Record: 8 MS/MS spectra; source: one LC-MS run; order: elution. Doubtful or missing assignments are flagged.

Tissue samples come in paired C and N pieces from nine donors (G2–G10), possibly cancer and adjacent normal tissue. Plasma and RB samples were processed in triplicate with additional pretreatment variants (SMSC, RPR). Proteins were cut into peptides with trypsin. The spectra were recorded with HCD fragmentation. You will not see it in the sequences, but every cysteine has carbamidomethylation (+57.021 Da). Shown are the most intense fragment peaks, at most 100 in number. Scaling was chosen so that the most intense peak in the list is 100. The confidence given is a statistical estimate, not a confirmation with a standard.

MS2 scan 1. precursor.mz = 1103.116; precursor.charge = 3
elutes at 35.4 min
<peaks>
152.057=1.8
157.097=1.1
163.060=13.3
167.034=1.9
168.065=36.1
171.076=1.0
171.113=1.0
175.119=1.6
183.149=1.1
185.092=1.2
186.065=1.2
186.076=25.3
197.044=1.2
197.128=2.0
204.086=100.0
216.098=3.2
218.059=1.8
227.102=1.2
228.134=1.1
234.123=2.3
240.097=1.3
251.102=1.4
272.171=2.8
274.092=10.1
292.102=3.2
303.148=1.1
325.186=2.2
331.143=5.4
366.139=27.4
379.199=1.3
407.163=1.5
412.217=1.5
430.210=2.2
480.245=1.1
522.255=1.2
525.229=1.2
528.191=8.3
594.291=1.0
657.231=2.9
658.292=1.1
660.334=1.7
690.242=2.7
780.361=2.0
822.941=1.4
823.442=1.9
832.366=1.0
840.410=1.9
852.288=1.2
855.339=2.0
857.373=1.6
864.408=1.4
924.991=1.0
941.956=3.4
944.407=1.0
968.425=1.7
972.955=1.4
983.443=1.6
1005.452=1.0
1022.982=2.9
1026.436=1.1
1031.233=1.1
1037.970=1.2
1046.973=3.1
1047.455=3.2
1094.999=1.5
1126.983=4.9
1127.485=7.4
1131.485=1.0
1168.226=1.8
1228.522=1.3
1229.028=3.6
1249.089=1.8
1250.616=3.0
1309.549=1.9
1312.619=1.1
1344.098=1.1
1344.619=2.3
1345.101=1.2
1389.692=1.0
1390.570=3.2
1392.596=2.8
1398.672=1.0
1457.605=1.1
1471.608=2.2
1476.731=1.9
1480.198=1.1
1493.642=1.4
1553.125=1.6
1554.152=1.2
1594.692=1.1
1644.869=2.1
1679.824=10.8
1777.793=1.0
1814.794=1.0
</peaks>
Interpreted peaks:
- y3 +TMK, 379.199
- y4 +T, 480.245
- y5 +N, 594.291
- y6 +W, 780.361
- a2, 251.102
- ox HexNAc-2H2O, 168.065
- ox HexNAc-H2O, 186.076
- ox HexNAc, 204.086
- ox HexHexNAc, 366.139
- ox Hex2HexNAc, 528.191
- Y1²⁺, 1126.983
- Y2²⁺, 1228.522
- Y3²⁺, 1309.549
- Y4²⁺, 1390.570
- Y5²⁺, 1471.608
- int. SQ, 216.098
- int. QV, 228.134
- Y1²⁺ 13C, 1127.485
- Y2²⁺ 13C, 1229.028
Rank 1: DYGSQEDFTQVWNTTMK with an N-glycan of about 1257 Da, composition not settled
Confidence in the match: 0.90

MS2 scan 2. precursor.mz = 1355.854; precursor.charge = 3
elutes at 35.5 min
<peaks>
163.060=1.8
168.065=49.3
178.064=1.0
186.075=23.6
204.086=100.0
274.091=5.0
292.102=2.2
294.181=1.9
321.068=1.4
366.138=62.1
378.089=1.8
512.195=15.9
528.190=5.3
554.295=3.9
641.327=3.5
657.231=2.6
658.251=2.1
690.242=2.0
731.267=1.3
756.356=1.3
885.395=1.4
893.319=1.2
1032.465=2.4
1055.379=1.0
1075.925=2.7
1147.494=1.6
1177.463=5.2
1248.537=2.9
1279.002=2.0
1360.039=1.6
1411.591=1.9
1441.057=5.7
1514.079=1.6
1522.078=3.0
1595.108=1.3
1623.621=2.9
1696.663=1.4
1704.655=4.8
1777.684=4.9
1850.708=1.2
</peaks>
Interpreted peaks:
- y2 +FK, 294.181
- y4 +PY, 554.295
- y5 +S, 641.327
- y6 +D, 756.356
- y7 +E, 885.395
- y8 +F, 1032.465
- y9 +D, 1147.494
- y10 +T, 1248.537
- y11 +Y, 1411.591
- b2 +CC, 321.068
- b3 +G, 378.089
- ox HexNAc-2H2O, 168.065
- ox HexNAc-H2O, 186.075
- ox HexNAc, 204.086
- ox HexHexNAc, 366.138
- ox HexHexNAcFuc, 512.195
- ox Hex2HexNAc, 528.190
- Y0²⁺, 1075.925
- Y1²⁺, 1177.463
- Y2²⁺, 1279.002
- Y3²⁺, 1360.039
- Y4²⁺, 1441.057
- Y5²⁺, 1522.078
Rank 1: CCGFTNYTDFEDSPYFK plus an N-glycan near 1915 Da; its composition is open
Confidence in the match: 0.90

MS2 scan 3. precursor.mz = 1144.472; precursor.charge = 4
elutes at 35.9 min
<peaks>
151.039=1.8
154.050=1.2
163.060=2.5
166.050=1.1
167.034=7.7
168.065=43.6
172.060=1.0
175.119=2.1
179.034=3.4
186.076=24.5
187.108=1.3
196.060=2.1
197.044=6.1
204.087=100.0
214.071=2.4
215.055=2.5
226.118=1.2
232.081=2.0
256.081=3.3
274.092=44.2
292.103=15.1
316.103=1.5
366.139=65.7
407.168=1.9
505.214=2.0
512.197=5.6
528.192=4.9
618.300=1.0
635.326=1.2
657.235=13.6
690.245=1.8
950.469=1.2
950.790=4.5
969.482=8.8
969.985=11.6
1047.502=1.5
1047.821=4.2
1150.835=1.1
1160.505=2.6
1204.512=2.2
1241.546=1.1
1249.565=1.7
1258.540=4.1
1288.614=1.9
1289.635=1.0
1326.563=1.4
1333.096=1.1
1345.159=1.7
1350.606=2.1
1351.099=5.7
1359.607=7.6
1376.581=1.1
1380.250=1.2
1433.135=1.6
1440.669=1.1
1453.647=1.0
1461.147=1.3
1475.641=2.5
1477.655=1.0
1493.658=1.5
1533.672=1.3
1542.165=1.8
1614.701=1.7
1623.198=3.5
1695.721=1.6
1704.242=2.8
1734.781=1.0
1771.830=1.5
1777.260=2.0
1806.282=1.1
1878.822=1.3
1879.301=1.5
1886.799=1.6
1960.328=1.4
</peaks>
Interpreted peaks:
- y1 +R, 175.119
- y9, 1160.505
- y11 +TD, 1376.581
- y12 +V, 1475.641
- b5, 635.326
- b4-NH3, 505.214
- b5-NH3, 618.300
- ox HexNAc-2H2O, 168.065
- ox HexNAc-H2O, 186.076
- ox HexNAc, 204.087
- ox NeuAc-H2O, 274.092
- ox NeuAc, 292.103
- ox HexHexNAc, 366.139
- ox HexHexNAcFuc, 512.197
- ox Hex2HexNAc, 528.192
- ox HexHexNAcNeuAc, 657.235
- Y1²⁺, 1359.607
- Y2²⁺, 1461.147
- Y3²⁺, 1542.165
- Y4²⁺, 1623.198
Rank 1: QQQHLFGSNVTDCSGNFCLFR with an N-glycan of composition HexNAc4Hex5Fuc1NeuAc1 (+2059.735 Da); the site is not settled
Confidence in the match: 0.90

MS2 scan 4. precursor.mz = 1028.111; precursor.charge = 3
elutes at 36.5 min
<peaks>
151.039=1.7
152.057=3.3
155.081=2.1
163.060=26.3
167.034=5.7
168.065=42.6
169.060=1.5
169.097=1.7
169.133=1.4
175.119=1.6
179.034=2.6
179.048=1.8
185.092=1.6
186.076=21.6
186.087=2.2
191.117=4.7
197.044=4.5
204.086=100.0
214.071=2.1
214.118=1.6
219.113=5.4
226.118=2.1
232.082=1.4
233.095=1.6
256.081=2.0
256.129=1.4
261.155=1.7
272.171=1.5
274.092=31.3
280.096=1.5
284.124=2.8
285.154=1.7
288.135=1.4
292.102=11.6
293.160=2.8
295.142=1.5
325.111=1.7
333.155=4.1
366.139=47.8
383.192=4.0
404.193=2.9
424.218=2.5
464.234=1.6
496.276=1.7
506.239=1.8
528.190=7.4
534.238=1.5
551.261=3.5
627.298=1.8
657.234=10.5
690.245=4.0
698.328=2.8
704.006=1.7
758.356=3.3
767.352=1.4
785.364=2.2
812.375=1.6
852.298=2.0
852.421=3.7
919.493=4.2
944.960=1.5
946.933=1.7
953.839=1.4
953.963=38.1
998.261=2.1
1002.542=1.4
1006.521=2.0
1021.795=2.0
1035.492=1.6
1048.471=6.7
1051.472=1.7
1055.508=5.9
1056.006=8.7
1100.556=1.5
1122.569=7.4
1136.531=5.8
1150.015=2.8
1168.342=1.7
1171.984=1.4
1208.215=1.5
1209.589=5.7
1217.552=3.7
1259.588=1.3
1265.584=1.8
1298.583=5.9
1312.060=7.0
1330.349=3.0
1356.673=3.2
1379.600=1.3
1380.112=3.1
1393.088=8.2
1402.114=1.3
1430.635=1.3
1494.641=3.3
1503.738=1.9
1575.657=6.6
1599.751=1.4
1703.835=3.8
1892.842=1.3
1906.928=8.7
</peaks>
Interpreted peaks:
- y2 +NK, 261.155
- y3 +Y, 424.218
- y8, 919.493
- y9 +S, 1006.521
- b2 +AF, 219.113
- b4 +GQ, 404.193
- b5 +F, 551.261
- b6 +F, 698.328
- b7 +S, 785.364
- b5-NH3, 534.238
- b7-H2O, 767.352
- a2, 191.117
- ox HexNAc-2H2O, 168.065
- ox HexNAc-H2O, 186.076
- ox HexNAc, 204.086
- ox HexHexNAc, 366.139
- ox Hex2HexNAc, 528.190
- Y2³⁺, 704.006
- Y0²⁺, 852.421
- Y1²⁺, 953.963
- Y2²⁺, 1055.508
- Y3²⁺, 1136.531
- Y4²⁺, 1217.552
- Y5²⁺, 1298.583
- Y0, 1703.835
- Y1, 1906.928
- int. PG, 155.081
- int. SP, 185.092
- int. GQ, 186.087
- int. PGE, 284.124
- int. FF, 295.142
- int. FGQ, 333.155
- int. PGEV, 383.192
- int. PGEVI, 496.276
- Y2²⁺ 13C, 1056.006
Rank 1: AFGQFFSPGEVIYNK, glycosylated (about 1378 Da of glycan, composition uncertain)
Confidence in the match: 0.90

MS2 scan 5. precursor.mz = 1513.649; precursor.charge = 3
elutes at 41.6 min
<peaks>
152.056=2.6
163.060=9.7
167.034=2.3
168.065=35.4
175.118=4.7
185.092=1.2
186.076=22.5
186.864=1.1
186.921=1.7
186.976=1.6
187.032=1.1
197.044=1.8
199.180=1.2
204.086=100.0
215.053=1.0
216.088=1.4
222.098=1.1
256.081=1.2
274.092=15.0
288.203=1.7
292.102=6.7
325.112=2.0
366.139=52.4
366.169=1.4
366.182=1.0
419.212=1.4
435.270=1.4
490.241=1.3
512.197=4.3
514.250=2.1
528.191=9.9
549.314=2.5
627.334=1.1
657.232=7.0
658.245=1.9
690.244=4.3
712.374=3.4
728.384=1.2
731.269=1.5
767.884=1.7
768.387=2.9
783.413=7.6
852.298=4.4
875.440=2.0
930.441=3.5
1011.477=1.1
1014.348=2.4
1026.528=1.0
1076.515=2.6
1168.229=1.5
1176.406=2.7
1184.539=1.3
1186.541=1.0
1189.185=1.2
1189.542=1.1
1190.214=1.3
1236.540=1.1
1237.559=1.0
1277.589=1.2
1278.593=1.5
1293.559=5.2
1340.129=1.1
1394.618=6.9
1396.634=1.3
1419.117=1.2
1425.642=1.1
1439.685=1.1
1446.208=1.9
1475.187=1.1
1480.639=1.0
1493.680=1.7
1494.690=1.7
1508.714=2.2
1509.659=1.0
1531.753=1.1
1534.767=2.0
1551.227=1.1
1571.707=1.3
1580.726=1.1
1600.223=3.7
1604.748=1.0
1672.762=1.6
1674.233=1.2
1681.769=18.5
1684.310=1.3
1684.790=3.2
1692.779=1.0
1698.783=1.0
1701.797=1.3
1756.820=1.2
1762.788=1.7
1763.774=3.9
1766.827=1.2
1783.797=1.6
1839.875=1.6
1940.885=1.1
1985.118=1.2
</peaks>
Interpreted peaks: nothing assigned
Rank 1: unassigned

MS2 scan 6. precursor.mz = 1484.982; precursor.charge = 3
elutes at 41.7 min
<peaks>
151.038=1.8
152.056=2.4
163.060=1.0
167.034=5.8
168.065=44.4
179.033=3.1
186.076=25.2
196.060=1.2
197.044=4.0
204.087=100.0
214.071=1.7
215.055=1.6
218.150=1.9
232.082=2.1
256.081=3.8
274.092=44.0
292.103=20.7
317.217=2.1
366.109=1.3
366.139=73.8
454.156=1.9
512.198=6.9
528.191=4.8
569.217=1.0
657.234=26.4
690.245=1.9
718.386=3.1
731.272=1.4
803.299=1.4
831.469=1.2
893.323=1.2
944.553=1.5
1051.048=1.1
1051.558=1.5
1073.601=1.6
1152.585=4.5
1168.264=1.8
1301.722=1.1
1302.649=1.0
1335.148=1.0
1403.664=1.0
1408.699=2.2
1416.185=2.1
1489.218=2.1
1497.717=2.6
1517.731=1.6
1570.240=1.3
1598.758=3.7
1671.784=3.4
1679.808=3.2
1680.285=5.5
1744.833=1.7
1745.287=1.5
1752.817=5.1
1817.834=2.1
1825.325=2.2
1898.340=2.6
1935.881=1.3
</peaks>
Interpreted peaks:
- y2 +AK, 218.150
- y3 +V, 317.217
- y6 +NTW, 718.386
- y7 +I, 831.469
- y8 +L, 944.553
- y9 +E, 1073.601
- ox HexNAc-2H2O, 168.065
- ox HexNAc-H2O, 186.076
- ox HexNAc, 204.087
- ox NeuAc-H2O, 274.092
- ox NeuAc, 292.103
- ox HexHexNAc, 366.139
- ox HexHexNAcFuc, 512.198
- ox Hex2HexNAc, 528.191
- ox HexHexNAcNeuAc, 657.234
- Y0²⁺, 1051.048
- Y1²⁺, 1152.585
- Y3²⁺, 1335.148
- Y4²⁺, 1416.185
- Y0²⁺ 13C, 1051.558
Rank 1: VLSN[Glycan:HexNAc4Hex5Fuc1NeuAc2]NSDANLELINTWVAK selected as M+1
Confidence in the match: 0.90
Cleavages seen: 6 of 18

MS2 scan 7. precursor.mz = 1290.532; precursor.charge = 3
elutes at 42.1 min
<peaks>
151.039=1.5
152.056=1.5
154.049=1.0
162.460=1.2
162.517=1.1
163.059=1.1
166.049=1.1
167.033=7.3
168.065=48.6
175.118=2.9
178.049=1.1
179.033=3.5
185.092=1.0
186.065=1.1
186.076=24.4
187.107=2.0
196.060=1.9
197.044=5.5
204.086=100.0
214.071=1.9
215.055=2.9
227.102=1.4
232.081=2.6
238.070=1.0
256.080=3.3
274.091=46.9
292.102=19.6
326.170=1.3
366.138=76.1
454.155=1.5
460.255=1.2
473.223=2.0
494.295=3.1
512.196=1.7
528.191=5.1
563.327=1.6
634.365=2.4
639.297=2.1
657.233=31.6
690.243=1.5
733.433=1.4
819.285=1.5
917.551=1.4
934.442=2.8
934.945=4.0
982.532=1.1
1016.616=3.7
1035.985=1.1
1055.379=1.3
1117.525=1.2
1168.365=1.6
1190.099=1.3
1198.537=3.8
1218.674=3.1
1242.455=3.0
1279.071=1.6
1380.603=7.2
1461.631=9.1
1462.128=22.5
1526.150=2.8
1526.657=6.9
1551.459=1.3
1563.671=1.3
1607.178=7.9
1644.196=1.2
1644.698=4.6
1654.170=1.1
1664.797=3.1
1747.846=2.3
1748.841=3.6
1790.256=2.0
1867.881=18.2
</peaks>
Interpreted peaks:
- y1 +R, 175.118
- y5, 563.327
- y6 +A, 634.365
- y7 +V, 733.433
- y9 +LA, 917.551
- y10 +V, 1016.616
- y12 +SD, 1218.674
- ox HexNAc-2H2O, 168.065
- ox HexNAc-H2O, 186.076
- ox HexNAc, 204.086
- ox NeuAc-H2O, 274.091
- ox NeuAc, 292.102
- ox HexHexNAc, 366.138
- ox Hex2HexNAc, 528.191
- ox HexHexNAcNeuAc, 657.233
- Y1²⁺, 934.442
- Y2²⁺, 1035.985
- Y5²⁺, 1279.071
- Y0, 1664.797
- Y1, 1867.881
- Y1²⁺ 13C, 934.945
Rank 1: GCNDSDVLAVAGFALR carrying about 2205 Da of N-glycan of unsettled composition
Confidence in the match: 0.90

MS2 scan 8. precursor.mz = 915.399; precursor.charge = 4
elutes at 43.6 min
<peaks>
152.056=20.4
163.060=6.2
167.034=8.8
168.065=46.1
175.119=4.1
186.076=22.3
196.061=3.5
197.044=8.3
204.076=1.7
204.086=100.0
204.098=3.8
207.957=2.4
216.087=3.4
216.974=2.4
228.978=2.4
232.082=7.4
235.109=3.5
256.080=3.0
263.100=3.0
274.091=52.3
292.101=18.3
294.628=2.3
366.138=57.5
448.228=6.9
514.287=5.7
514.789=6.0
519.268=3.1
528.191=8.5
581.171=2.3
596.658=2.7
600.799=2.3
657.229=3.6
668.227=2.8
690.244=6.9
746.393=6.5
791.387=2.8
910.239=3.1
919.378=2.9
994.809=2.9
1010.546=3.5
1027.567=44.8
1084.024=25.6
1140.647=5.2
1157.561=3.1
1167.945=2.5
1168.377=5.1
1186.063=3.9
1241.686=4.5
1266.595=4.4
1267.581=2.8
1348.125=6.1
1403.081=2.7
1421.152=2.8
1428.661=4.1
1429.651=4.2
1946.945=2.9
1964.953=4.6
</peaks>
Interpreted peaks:
- y1 +R, 175.119
- y3 +SW, 448.228
- y4 +A, 519.268
- y6 +NL, 746.393
- y9 +PAL, 1027.567
- y9²⁺, 514.287
- y10 +L, 1140.647
- y11 +T, 1241.686
- b2 +DF, 263.100
- y9-NH3, 1010.546
- b13-NH3, 1428.661
- a2, 235.109
- ox HexNAc-2H2O, 168.065
- ox HexNAc-H2O, 186.076
- ox HexNAc, 204.086
- ox NeuAc-H2O, 274.091
- ox NeuAc, 292.101
- ox HexHexNAc, 366.138
- ox Hex2HexNAc, 528.191
- ox HexHexNAcNeuAc, 657.229
- Y1²⁺, 1084.024
- Y3²⁺, 1266.595
- y9²⁺ 13C, 514.789
Rank 1: DFVNCSTLPALNLASWR plus an N-glycan near 1695 Da; its composition is open
Confidence in the match: 0.90